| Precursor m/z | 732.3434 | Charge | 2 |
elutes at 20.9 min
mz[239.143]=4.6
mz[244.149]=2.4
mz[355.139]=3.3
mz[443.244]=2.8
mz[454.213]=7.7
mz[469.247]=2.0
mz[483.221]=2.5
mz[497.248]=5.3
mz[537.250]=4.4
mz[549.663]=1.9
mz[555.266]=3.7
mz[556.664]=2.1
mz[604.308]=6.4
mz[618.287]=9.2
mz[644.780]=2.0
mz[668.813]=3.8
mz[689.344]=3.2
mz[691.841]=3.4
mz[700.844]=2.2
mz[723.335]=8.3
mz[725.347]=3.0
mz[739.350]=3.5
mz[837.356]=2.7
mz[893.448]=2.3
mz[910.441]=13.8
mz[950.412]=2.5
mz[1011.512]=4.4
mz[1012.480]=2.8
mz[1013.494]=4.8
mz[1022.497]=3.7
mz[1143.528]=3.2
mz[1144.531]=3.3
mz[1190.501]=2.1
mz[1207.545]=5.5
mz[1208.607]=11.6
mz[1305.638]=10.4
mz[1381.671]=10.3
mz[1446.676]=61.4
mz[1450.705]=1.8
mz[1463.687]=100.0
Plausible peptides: {"QKWANM(+15.99)AWEQR": "90%"}
Modified residues: oxidation on M6
Formula: C64H94N20O18S
Theoretical neutral mass: 1462.6776 Da
Error: -3.6 ppm
Bond coverage: 4 of 10
Order taken from the database: Q1-K2, N5-M6, A7-R11
Fragment ions:
689.344 → y5
950.412 → y7
1207.545 → y9
443.244 → b3
1143.528 → y9-CH4SO
1190.501 → y9-NH3
497.248 → b4-NH3
723.335 → precursor-H2O++
1463.687 → precursor
1144.531 → y9-CH4SO M+1

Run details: The sample was taken from Flavobacterium johnsoniae. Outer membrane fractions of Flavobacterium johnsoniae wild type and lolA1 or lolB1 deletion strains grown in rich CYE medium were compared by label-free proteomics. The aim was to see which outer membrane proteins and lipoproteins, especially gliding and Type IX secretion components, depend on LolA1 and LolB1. Cleavage enzyme: trypsin. The instrument was timsTOF Pro.